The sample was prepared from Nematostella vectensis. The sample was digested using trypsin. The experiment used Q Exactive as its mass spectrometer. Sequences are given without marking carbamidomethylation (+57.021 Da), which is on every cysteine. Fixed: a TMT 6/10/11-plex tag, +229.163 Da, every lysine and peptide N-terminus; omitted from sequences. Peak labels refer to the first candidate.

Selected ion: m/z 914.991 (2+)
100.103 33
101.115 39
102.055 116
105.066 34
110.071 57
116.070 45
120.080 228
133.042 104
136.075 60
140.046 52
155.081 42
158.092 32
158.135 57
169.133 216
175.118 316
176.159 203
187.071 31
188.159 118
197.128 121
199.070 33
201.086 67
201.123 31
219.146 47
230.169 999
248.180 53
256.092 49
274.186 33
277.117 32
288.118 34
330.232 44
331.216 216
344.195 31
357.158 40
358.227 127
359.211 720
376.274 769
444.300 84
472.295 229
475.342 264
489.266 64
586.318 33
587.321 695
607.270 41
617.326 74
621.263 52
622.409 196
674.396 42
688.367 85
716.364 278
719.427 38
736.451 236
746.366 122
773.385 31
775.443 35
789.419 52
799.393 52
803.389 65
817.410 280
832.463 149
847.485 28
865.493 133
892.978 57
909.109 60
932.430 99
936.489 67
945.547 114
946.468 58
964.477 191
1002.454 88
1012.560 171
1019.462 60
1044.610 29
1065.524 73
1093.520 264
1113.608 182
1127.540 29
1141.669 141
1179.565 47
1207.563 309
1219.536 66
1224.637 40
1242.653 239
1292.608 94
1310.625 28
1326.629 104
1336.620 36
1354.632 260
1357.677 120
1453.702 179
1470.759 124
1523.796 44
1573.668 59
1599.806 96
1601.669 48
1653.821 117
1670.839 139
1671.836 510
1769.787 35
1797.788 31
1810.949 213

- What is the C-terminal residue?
  Lysine [K].

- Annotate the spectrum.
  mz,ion
230.169,whole tag
376.274,y1
359.211,b1
587.321,b3
1207.563,b8
817.410,b5
716.364,b4
475.342,y2
1093.520,b7
1354.632,b9
1242.653,y8
736.451,y4
472.295,b2
120.080,imm(F)
331.216,a1
622.409,y3
964.477,b6
1113.608,y7
1453.702,b10
1012.560,y6
865.493,y5
1470.759,y10
1357.677,y9
102.055,imm(E)
1326.629,a9
688.367,a4
444.300,a2
1065.524,a7
936.489,a6
946.468,b6-H2O
799.393,b5-H2O
789.419,a5
1179.565,a8
1224.637,y8-H2O
719.427,y4-NH3
1336.620,b9-H2O
277.117,internal-FE
847.485,y5-H2O

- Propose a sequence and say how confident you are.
  EIDETFENFVK
Conf.: confident

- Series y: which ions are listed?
  y1, y2, y3, y4, y5, y6, y7, y8, y9 and y10.